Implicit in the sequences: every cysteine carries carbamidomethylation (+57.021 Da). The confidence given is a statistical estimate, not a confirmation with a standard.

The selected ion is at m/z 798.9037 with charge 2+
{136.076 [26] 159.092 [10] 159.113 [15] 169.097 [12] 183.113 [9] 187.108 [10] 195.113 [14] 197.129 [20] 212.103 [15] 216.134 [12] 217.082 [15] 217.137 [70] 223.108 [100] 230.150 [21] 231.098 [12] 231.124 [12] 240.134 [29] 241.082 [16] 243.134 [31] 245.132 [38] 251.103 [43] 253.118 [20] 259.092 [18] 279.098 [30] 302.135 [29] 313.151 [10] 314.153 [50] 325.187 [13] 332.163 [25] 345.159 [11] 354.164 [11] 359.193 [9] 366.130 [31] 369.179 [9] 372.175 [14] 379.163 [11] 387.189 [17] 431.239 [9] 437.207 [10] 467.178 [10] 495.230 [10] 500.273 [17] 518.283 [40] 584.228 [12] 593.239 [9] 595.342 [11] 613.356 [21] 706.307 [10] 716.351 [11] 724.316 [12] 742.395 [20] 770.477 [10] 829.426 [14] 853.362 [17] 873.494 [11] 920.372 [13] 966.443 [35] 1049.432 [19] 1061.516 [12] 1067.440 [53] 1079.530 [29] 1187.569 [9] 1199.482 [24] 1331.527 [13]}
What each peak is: 518.283 y4, 873.494 y7 +ELI, 251.103 b2 +SY, 366.130 b3 +D, 467.178 b4 +T, 724.316 b6 +KE, 853.362 b7 +E, 966.443 b8 +L, 1079.530 b9 +I, 243.134 y2-H2O, 372.175 y3-H2O, 500.273 y4-H2O, 613.356 y5-H2O, 706.307 b6-H2O, 1061.516 b9-H2O, 223.108 a2, 359.193 int TKE, 369.179 int KEE-H2O, 387.189 int KEE, 136.076 Imm-Y
Leading candidate: SYDTKEELIKEEL, probability 99%
Matched intensity: 38%
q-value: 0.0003
Source protein: RRM domain-containing protein (rbm-28, O62325)
Protein positions: 271-283
Taxon: Caenorhabditis elegans
Observed mass: 1595.793 Da
Stretches of unproven order: S1-Y2, K5-E6, K10-L13

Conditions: Species of origin: Caenorhabditis elegans. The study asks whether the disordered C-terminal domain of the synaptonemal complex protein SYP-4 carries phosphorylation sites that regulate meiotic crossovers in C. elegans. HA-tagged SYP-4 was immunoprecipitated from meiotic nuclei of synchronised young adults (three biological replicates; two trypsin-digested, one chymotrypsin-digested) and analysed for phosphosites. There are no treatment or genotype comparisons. The sample: strain: syp-4::ha(ie29); gfp::cosa-1(meIs8); genotype: HA-tagged SYP-4, GFP-tagged COSA-1; material: meiotic nuclei from germline; time: young adult (48 hours after L1); medium: peptone-enriched nematode growth medium with E. coli OP50; treatment: bait: anti-HA antibody (SYP-4::HA); extract: anti-HA immunoprecipitation, in-gel digestion. Protein cleavage by chymotrypsin.